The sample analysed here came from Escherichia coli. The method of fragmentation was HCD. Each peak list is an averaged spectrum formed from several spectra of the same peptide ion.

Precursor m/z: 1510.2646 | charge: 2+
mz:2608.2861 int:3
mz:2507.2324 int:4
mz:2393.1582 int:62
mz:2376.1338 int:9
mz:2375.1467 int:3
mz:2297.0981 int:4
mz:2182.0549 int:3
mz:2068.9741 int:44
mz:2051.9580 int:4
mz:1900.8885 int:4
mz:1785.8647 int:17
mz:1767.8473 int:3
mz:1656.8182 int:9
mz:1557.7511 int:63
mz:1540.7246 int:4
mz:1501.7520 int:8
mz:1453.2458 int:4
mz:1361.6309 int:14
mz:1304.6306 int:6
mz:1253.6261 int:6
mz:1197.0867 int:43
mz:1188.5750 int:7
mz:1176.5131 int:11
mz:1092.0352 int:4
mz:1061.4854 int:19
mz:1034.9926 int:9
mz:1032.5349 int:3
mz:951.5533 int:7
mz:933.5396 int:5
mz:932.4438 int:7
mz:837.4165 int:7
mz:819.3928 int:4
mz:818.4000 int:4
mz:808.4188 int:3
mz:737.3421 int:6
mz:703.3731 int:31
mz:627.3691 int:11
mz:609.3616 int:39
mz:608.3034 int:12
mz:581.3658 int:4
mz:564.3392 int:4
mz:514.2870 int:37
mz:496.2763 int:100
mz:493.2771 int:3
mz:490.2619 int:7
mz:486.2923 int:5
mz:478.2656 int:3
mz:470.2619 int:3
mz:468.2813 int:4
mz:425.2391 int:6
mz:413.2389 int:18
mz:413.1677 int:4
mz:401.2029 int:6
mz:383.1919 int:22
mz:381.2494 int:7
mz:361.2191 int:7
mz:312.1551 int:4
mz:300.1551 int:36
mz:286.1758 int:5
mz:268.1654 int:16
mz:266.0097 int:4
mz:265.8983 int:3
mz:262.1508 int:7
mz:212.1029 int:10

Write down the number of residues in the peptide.
28 residues long.

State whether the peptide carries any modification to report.
Nope.

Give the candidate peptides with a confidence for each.
DIALTIPNLPADEVPVGKDENDNVEVSR, probability 99%

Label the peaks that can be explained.
496.2763 [b5-H2O] | 1557.7511 [y14] | 2393.1582 [y22] | 2068.9741 [y19] | 1197.0867 [y22++] | 609.3616 [b6-H2O] | 514.2870 [b5] | 300.1551 [b3] | 703.3731 [y6] | 1061.4854 [y9] | 413.2389 [b4] | 1785.8647 [y16] | 268.1654 [internal ALT-H2O] | 1361.6309 [y12] | 608.3034 [internal PNLPAD] | 1176.5131 [y10] | 627.3691 [b6] | 212.1029 [internal PN] | 2376.1338 [y22-NH3] | 1656.8182 [y15] | 1034.9926 [y19++] | 1501.7520 [p-NH3++] | 951.5533 [b9] | 262.1508 [y2] | 490.2619 [y4] | 932.4438 [y8] | 361.2191 [y3] | 1188.5750 [y22-NH3++] | 1253.6261 [y23++] | 425.2391 [internal EVPV] | 286.1758 [internal ALT] | 486.2923 [a5] | 933.5396 [b9-H2O] | 818.4000 [y7] | 1900.8885 [y17] | 819.3928 [y7 isotope] | 413.1677 [internal PADE] | 2051.9580 [y19-NH3] | 1540.7246 [y14-NH3] | 2375.1467 [y22-H2O] | 2182.0549 [y20] | 1767.8473 [y16-H2O] | 493.2771 [internal PNLPA]

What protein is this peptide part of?
Serine--tRNA ligase (serS, P0A8L1), residues 98 to 125.

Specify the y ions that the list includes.
y2, y3, y4, y6, y7, y8, y9, y10, y12, y14, y15, y16, y17, y19, y20, y22 and y23.

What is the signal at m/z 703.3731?
Identity of m/z 703.3731: y6 - the last 6 residues (NVEVSR), charge 1+.

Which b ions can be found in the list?
b3, b4, b5, b6 and b9.